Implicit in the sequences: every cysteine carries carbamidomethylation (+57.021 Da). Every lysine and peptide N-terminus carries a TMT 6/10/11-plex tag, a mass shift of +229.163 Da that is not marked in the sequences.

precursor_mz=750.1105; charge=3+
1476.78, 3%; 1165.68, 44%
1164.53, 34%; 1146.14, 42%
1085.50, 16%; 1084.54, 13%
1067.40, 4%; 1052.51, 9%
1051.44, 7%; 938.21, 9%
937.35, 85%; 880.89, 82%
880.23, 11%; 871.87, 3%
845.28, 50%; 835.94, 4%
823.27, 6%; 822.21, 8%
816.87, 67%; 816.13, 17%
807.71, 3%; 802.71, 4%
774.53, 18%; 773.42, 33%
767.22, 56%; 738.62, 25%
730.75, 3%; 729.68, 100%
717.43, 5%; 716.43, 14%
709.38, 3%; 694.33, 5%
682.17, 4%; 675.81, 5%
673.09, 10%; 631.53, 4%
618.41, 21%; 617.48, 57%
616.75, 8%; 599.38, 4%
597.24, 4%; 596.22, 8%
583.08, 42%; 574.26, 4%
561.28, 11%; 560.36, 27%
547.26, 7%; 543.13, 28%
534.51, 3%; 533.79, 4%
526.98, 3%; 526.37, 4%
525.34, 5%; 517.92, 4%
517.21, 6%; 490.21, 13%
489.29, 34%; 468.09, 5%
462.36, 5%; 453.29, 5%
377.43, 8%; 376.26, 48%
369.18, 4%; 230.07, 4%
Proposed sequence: MSVFQTQLPTLGVGALK (confident, 99%)
Formula: C97[13C]8H176N22[15N]2O27S; Intensity explained: 77%; Bonds covered: 11 of 16
Interpreted peaks:
729.68,b11-H2O++
937.35,b16++
880.89,b15++
816.87,b13++
617.48,y4+
767.22,b12++
845.28,b14++
376.26,y1+
583.08,b8++
1164.53,b8+
489.29,y2+
773.42,y6+
543.13,y9++
560.36,y3+
738.62,b11++
618.41,y4+ 13C
774.53,y6+ 13C
716.43,y5+
490.21,y2+ 13C
1084.54,y9+
561.28,y3+ 13C
673.09,b10-H2O++
377.43,y1+ 13C
1051.44,b7+
547.26,b3+
694.33,b4+
717.43,y5+ 13C
533.79,y9-H2O++
835.94,b14-H2O++
631.53,b9++

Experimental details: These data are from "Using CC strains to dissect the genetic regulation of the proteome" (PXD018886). Biological source: Mus musculus. Liver proteomes from male and female mice of 58 Collaborative Cross inbred strains were profiled to study genetic and sex regulation of protein abundance and map protein QTLs. Samples were multiplexed in twelve TMT11plex sets with a pooled reference channel, each fractionated before LC-MS/MS. Conditions of this sample: material: liver; strain: Collaborative Cross inbred strains (mixed); mixed: 10 Collaborative Cross mice of both sexes plus pooled reference channel. The peptides result from digestion with trypsin. Fragment spectra were generated by CID and measured on Orbitrap Fusion Lumos. Low-resolution MS/MS; allow 0.5 m/z on fragment masses.